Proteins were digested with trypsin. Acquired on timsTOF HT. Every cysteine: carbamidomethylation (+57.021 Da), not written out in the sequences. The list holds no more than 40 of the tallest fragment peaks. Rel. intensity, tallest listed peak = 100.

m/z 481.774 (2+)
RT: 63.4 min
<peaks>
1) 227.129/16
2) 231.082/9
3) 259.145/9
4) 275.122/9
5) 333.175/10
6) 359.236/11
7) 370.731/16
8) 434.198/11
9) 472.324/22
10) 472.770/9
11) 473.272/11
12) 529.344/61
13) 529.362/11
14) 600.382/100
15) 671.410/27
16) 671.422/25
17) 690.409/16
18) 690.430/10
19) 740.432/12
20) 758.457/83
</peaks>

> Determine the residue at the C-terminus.
Arginine, written R.

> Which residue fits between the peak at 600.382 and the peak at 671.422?
For a gap of 71.040, the match is alanine (A), with residue mass 71.037.

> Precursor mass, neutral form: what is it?
961.533 Da, i.e. (m/z − 1.00728) × 2.

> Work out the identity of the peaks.
y3 at 359.236, y8-H2O 2+ at 370.731, b5 at 434.198, y4 at 472.324, prec-H2O 2+ at 472.770, prec-H2O 2+ isotope at 473.272, y5 at 529.344, y6 at 600.382, y7 at 671.422, y8-H2O at 740.432, y8 at 758.457

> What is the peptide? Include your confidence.
GFSAAGLLAR (near certain)

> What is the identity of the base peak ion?
m/z 600.382 is identified as y6, representing the last 6 residues (AGLLAR), charge 1+.

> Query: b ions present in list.
b5.

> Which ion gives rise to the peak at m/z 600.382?
m/z 600.382 represents y6, namely the last 6 residues (AGLLAR), charge 1+.

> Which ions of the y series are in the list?
y3, y4, y5, y6, y7 and y8.